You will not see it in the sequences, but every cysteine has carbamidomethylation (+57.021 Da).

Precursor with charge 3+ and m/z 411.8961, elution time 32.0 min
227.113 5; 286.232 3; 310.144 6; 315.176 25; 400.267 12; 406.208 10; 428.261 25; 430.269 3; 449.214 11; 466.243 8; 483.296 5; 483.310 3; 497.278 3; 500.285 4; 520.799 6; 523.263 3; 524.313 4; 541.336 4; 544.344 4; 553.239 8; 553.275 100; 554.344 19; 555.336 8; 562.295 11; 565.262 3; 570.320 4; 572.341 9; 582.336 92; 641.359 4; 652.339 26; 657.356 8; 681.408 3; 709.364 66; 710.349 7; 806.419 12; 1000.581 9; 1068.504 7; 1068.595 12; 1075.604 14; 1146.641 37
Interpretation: SARLPGVSRSGF
Confidence: 99%
Modified residues: none; Chemical formula: C53H88N18O16; Theoretical neutral mass: 1232.6626 Da; Neutral mass: 1232.666 Da; Residues the ladder does not order: S10-G11
Peak assignments:
553.275	y5
582.336	b6
709.364	y7
1146.641	y11
652.339	y6
315.176	b3
428.261	b4
554.344	a6
1075.604	y10
806.419	y8
1068.595	b11
400.267	a4
449.214	y4-NH3
466.243	y4
310.144	y3
681.408	b7
497.278	b10-H2O++

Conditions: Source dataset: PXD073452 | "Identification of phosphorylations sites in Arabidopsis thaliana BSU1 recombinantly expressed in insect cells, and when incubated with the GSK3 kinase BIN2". Sample species: Arabidopsis thaliana. Cleavage enzyme: chymotrypsin.